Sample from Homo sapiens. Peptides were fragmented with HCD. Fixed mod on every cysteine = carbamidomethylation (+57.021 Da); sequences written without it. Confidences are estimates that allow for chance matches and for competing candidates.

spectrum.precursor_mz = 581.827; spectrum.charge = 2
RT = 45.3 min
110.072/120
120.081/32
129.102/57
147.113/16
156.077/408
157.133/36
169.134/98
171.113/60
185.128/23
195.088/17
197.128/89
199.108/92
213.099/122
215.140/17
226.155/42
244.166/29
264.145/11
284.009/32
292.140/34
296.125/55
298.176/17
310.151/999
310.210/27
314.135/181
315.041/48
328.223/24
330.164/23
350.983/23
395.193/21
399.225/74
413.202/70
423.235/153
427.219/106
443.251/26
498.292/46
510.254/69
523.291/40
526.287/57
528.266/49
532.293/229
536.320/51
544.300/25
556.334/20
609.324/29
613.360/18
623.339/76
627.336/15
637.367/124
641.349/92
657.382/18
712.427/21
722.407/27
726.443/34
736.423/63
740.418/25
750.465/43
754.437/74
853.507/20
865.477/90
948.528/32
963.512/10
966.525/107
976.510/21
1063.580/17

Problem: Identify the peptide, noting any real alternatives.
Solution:
1. VPTDLTLLPGH - 0.99

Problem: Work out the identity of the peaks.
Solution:
y1	156.077
y2	213.099
y3	310.151
y4	423.235
y5	536.320
y6	637.367
y8	865.477
y9	966.525
y10	1063.580
y10++	532.293
b2	197.128
b3	298.176
b4	413.202
b5	526.287
b6	627.336
b7	740.418
b8	853.507
y2-H2O	195.088
y3-H2O	292.140
y10-H2O++	523.291
b4-H2O	395.193
b6-H2O	609.324
b7-H2O	722.407
a2	169.134
a5	498.292
a7	712.427
internal PT-CO	171.113
internal PT	199.108
internal LT	215.140
internal PTD-H2O	296.125
internal LTL-H2O	310.210
internal PTD	314.135
internal LTL	328.223
internal TDL	330.164
internal PTDL	427.219
internal DLTL	443.251
internal PTDLT	528.266
internal PTDLTL	641.349
Imm-H	110.072

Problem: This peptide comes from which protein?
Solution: Signal-transducing adaptor protein 2 (STAP2, Q9UGK3), residues 121 to 131.

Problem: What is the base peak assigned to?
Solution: The ion y3 accounts for m/z 310.151: the last 3 residues (PGH), charge 1+.

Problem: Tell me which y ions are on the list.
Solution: y1, y2, y3, y4, y5, y6, y8, y9 and y10.

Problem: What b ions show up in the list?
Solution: b2, b3, b4, b5, b6, b7 and b8.